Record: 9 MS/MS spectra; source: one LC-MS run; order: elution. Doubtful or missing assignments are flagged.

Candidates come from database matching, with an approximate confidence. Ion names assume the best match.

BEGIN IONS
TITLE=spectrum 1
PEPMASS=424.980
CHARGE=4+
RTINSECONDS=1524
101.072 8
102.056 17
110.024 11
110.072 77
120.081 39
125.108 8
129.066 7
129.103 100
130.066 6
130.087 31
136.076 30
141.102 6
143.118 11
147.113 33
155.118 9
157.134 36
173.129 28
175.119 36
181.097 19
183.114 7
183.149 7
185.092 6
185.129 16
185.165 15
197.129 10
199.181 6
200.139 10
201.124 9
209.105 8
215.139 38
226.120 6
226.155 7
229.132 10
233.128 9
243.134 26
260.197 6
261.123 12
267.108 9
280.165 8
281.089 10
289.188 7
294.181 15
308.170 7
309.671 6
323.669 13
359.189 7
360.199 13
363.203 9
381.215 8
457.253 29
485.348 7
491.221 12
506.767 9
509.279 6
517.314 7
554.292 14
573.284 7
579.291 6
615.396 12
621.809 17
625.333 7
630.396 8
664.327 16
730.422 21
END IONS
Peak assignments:
| m/z | ion |
|---|---|
| 147.113 | y1 |
| 289.188 | y3 |
| 664.327 | y6 |
| 573.284 | y10(2+) |
| 621.809 | y11(2+) |
| 129.103 | y1-18 |
| 130.087 | y1-17 |
| 200.139 | y2-18 |
| 201.124 | y2-17 |
| 185.165 | a2 |
| 579.291 | int PSKEH |
| 102.056 | E immonium |
| 110.072 | H immonium |
| 136.076 | Y immonium |
Candidate sequences:
1) VLEIPSKEHPYDAAK (0.90)
From protein: V-type proton ATPase subunit F (ATP6V1F, Q16864); Protein positions: 88-102

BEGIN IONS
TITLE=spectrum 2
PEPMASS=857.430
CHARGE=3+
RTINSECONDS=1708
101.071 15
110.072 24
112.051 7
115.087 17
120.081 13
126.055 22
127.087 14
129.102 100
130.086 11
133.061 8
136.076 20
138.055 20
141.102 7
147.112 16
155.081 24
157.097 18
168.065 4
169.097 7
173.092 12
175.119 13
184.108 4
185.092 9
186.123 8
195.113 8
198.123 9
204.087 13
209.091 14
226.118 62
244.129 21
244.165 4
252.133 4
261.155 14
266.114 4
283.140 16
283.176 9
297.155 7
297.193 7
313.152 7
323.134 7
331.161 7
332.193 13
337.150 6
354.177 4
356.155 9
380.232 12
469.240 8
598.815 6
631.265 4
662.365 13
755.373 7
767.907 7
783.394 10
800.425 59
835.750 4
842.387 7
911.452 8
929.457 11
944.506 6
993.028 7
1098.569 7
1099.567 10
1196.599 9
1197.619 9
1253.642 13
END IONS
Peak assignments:
| m/z | ion |
|---|---|
| 147.112 | y1 |
| 261.155 | y2 |
| 332.193 | y3 |
| 800.425 | y8 |
| 929.457 | y9 |
| 1099.567 | y11 |
| 598.815 | y12(2+) |
| 1253.642 | y13 |
| 244.129 | b2 |
| 331.161 | b3 |
| 631.265 | b6 |
| 129.102 | y1-18 |
| 130.086 | y1-17 |
| 783.394 | y8-17 |
| 911.452 | y9-18 |
| 226.118 | b2-18 |
| 313.152 | b3-18 |
| 356.155 | int PSGN |
| 469.240 | int PSGNI |
| 101.071 | Q immonium |
Candidate sequences:
1) DKSQGDASKVTAQ(+0.98)GPGLEPSGNIANK (0.50)
2) DKSQGDASKVTAQGPGLEPSGNIANK picked at isotope +1 (0.35)
From protein: Filamin-A (FLNA, P21333); Protein positions: 375-400

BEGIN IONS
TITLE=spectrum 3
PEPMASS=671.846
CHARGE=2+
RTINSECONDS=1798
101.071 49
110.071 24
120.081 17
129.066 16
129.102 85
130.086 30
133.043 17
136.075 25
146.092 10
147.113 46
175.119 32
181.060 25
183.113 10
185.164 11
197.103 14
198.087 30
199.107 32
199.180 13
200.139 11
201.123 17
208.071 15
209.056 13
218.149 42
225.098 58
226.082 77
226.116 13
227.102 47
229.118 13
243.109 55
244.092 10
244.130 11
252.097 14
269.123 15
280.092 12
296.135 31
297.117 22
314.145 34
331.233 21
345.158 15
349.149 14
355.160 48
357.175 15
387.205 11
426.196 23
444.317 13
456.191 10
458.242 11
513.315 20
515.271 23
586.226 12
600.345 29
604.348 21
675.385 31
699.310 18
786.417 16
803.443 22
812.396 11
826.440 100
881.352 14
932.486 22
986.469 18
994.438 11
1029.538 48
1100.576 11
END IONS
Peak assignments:
| m/z | ion |
|---|---|
| 147.113 | y1 |
| 218.149 | y2 |
| 331.233 | y3 |
| 444.317 | y4 |
| 604.348 | y5 |
| 675.385 | y6 |
| 803.443 | y7 |
| 932.486 | y8 |
| 1029.538 | y9 |
| 515.271 | y9(2+) |
| 1100.576 | y10 |
| 243.109 | b2 |
| 314.145 | b3 |
| 129.102 | y1-18 |
| 130.086 | y1-17 |
| 200.139 | y2-18 |
| 201.123 | y2-17 |
| 786.417 | y7-17 |
| 225.098 | b2-18 |
| 226.082 | b2-17 |
| 296.135 | b3-18 |
| 297.117 | b3-17 |
| 881.352 | b8-18 |
| 994.438 | b9-18 |
| 101.071 | a1 |
| 199.107 | int PE-28 |
| 227.102 | int PE |
| 345.158 | int AC(+57.02)L |
| 355.160 | int PEQ |
| 387.205 | int C(+57.02)LL |
| 426.196 | int APEQ |
| 458.242 | int AC(+57.02)LL |
| 586.226 | int PEQAC(+57.02) |
| 699.310 | int PEQAC(+57.02)L |
| 133.043 | C(cam) immonium |
Candidate sequences:
1) QNAPEQAC(+57.02)LLAK (0.99)
From protein: 14-3-3 protein eta (YWHAH, Q04917); Protein positions: 187-198

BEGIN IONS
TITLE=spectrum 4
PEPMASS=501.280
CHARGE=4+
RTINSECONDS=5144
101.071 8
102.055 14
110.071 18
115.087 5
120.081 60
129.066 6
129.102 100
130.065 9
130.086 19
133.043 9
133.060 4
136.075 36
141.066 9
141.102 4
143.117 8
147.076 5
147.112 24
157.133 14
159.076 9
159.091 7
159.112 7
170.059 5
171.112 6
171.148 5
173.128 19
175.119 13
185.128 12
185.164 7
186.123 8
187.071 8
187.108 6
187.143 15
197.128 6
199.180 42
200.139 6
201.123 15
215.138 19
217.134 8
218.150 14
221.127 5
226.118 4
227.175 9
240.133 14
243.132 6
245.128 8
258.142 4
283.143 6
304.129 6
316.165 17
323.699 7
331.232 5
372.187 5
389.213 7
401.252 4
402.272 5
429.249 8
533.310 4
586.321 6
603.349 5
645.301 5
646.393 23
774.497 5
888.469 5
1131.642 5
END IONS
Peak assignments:
| m/z | ion |
|---|---|
| 147.112 | y1 |
| 218.150 | y2 |
| 331.232 | y3 |
| 402.272 | y4 |
| 646.393 | y6 |
| 323.699 | y6(2+) |
| 1131.642 | y10 |
| 888.469 | y16(2+) |
| 227.175 | b2 |
| 129.102 | y1-18 |
| 130.086 | y1-17 |
| 200.139 | y2-18 |
| 201.123 | y2-17 |
| 199.180 | a2 |
| 316.165 | int PFA |
| 429.249 | int PFAI |
| 102.055 | E immonium |
| 120.081 | F immonium |
| 133.043 | C(cam) immonium |
Candidate sequences:
1) IIADC(+57.02)GKIEVEKPFAIAK (0.90)
From protein: Peptidyl-prolyl cis-trans isomerase B (PPIB, P23284); Protein positions: 198-215

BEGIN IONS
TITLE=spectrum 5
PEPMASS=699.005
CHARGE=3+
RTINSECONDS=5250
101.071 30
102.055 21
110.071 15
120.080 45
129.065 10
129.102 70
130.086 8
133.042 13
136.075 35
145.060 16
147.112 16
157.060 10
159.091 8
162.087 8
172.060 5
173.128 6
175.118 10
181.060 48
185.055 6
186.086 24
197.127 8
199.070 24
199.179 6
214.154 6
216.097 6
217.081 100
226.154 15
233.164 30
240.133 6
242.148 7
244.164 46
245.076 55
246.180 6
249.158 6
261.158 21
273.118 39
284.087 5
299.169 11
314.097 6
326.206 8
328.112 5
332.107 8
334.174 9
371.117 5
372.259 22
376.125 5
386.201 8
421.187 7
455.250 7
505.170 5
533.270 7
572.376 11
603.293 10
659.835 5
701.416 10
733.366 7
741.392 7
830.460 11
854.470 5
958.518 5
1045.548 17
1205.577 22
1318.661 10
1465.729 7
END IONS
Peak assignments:
| m/z | ion |
|---|---|
| 147.112 | y1 |
| 244.164 | y2 |
| 372.259 | y3 |
| 572.376 | y5 |
| 701.416 | y6 |
| 830.460 | y7 |
| 958.518 | y8 |
| 1045.548 | y9 |
| 1205.577 | y10 |
| 603.293 | y10(2+) |
| 1318.661 | y11 |
| 659.835 | y11(2+) |
| 1465.729 | y12 |
| 733.366 | y12(2+) |
| 245.076 | b2 |
| 332.107 | b3 |
| 129.102 | y1-18 |
| 130.086 | y1-17 |
| 226.154 | y2-18 |
| 314.097 | b3-18 |
| 371.117 | b4-18 |
| 217.081 | a2 |
| 145.060 | int SG |
| 186.086 | int GQ |
| 214.154 | int QI-28 |
| 216.097 | int SQ |
| 233.164 | int IF-28 |
| 242.148 | int QI |
| 261.158 | int IF |
| 273.118 | int SGQ |
| 299.169 | int GQI |
| 376.125 | int C(+57.02)SQ |
| 386.201 | int SGQI |
| 421.187 | int FIC(+57.02) |
| 505.170 | int C(+57.02)SQE |
| 101.071 | Q immonium |
| 102.055 | E immonium |
| 120.080 | F immonium |
| 133.042 | C(cam) immonium |
Candidate sequences:
1) DESGQIFIC(+57.02)SQEESIKPK (0.99)
From protein: Eukaryotic translation initiation factor 3 subunit K (EIF3K, Q9UBQ5); Protein positions: 182-199

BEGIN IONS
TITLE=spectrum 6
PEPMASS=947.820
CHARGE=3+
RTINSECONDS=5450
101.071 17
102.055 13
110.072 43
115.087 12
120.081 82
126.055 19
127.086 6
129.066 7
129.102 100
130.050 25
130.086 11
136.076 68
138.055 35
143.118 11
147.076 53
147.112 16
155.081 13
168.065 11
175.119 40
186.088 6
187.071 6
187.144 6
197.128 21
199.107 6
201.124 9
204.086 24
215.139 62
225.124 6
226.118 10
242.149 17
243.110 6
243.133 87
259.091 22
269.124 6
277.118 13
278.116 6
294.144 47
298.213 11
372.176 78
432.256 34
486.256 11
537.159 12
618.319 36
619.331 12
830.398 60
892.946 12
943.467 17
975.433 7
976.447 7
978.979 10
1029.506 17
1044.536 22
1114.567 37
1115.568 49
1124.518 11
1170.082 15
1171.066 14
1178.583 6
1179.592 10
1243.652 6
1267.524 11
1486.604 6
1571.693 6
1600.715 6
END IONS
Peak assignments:
| m/z | ion |
|---|---|
| 175.119 | y1 |
| 432.256 | y3 |
| 618.319 | y5 |
| 830.398 | y7 |
| 1044.536 | y9 |
| 1115.568 | y10 |
| 1243.652 | y11 |
| 892.946 | y15(2+) |
| 978.979 | y17(2+) |
| 1029.506 | y18(2+) |
| 1114.567 | y20(2+) |
| 1178.583 | y21(2+) |
| 243.133 | b2 |
| 372.176 | b3 |
| 1170.082 | y21-17(2+) |
| 225.124 | b2-18 |
| 215.139 | a2 |
| 186.088 | int QG |
| 187.071 | int DA |
| 242.149 | int IQ |
| 259.091 | int EE |
| 101.071 | Q immonium |
| 102.055 | E immonium |
| 110.072 | H immonium |
| 120.081 | F immonium |
Candidate sequences:
1) IEEIQGLTTAHEQFKATLPDADKER picked at isotope +1 (0.90)
From protein: Alpha-actinin-1 (ACTN1, P12814); Protein positions: 541-565

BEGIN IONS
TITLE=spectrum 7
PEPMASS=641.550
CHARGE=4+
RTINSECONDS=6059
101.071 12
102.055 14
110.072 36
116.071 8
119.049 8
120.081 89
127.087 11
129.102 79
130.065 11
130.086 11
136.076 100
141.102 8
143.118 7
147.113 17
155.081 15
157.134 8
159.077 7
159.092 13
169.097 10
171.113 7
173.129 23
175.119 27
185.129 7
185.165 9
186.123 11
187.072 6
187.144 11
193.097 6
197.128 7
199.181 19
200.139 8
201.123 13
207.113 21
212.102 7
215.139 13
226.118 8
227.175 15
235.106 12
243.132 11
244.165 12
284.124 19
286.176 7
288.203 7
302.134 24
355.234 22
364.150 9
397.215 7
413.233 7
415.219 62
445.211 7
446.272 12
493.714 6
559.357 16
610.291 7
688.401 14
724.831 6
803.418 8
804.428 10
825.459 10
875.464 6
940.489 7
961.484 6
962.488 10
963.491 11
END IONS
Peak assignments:
| m/z | ion |
|---|---|
| 175.119 | y1 |
| 288.203 | y2 |
| 446.272 | y4 |
| 559.357 | y5 |
| 688.401 | y6 |
| 825.459 | y7 |
| 413.233 | y7(2+) |
| 940.489 | y8 |
| 724.831 | y12(2+) |
| 193.097 | a2 |
| 212.102 | int GPG |
| 102.055 | E immonium |
| 110.072 | H immonium |
| 120.081 | F immonium |
| 136.076 | Y immonium |
Candidate sequences:
1) YGPGGGKYFSTTEDYDHEITGLR (0.90)
From protein: Pancreatic adenocarcinoma up-regulated factor (ZG16B, Q96DA0); Protein positions: 20-42

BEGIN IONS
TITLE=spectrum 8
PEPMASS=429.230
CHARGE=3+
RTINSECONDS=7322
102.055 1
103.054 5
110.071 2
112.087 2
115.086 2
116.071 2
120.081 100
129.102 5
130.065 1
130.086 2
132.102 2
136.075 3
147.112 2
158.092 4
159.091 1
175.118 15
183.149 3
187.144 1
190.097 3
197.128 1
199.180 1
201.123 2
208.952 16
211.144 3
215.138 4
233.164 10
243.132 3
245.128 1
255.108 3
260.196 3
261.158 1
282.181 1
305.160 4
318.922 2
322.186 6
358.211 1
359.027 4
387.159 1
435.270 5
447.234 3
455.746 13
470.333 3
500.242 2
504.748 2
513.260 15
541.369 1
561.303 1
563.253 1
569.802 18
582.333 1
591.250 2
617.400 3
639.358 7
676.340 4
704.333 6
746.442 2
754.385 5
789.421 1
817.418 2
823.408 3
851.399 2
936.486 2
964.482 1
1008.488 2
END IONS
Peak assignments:
| m/z | ion |
|---|---|
| 175.118 | y1 |
| 322.186 | y2 |
| 435.270 | y3 |
| 582.333 | y4 |
| 639.358 | y5 |
| 754.385 | y6 |
| 455.746 | y7(2+) |
| 513.260 | y8(2+) |
| 569.802 | y9(2+) |
| 261.158 | b2 |
| 704.333 | b6 |
| 851.399 | b7 |
| 964.482 | b8 |
| 158.092 | y1-17 |
| 305.160 | y2-17 |
| 447.234 | y7-17(2+) |
| 1008.488 | y8-17 |
| 504.748 | y8-17(2+) |
| 233.164 | a2 |
| 676.340 | a6 |
| 823.408 | a7 |
| 936.486 | a8 |
| 387.159 | int DRD |
| 500.242 | int LDRD |
| 112.087 | R-17 immonium |
| 120.081 | F immonium |
Candidate sequences:
1) FLDRDGFLFR (0.75)
2) FIDRDGFLFR (0.20)

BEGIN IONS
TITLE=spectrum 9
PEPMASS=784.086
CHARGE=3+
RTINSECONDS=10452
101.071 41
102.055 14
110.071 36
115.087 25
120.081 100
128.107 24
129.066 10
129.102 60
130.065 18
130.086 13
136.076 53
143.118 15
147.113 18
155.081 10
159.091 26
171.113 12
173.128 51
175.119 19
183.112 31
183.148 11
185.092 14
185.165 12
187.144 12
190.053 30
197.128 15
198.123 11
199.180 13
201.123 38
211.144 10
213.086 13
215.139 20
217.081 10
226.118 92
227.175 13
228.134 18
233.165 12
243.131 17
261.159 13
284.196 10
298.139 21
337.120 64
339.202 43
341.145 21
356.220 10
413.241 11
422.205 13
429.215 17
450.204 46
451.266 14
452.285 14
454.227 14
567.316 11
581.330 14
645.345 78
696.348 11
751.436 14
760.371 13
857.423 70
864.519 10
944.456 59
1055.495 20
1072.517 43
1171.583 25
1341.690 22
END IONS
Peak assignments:
| m/z | ion |
|---|---|
| 451.266 | y3 |
| 645.345 | y5 |
| 760.371 | y6 |
| 857.423 | y7 |
| 429.215 | y7(2+) |
| 944.456 | y8 |
| 1072.517 | y9 |
| 1171.583 | y10 |
| 1341.690 | y12 |
| 201.123 | b2 |
| 1055.495 | y9-17 |
| 183.112 | b2-18 |
| 298.139 | b3-18 |
| 173.128 | a2 |
| 284.196 | int LGL |
| 339.202 | int PQL |
| 341.145 | int DPQ |
| 356.220 | int LLE |
| 413.241 | int LELG |
| 452.285 | int PQLL |
| 454.227 | int DPQL |
| 581.330 | int PQLLE |
| 101.071 | Q immonium |
| 102.055 | E immonium |
| 110.071 | H immonium |
| 136.076 | Y immonium |
Candidate sequences:
1) VTDPQLLELGLVQSPDGHRLY (0.90)
From protein: BPI fold-containing family A member 1 (BPIFA1, Q9NP55); Protein positions: 110-130

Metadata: Sampled organism(s): Homo sapiens. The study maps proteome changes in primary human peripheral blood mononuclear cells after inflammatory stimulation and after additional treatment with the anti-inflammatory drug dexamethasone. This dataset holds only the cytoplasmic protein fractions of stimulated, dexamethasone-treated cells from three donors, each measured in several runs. MS2 fragmentation method: HCD.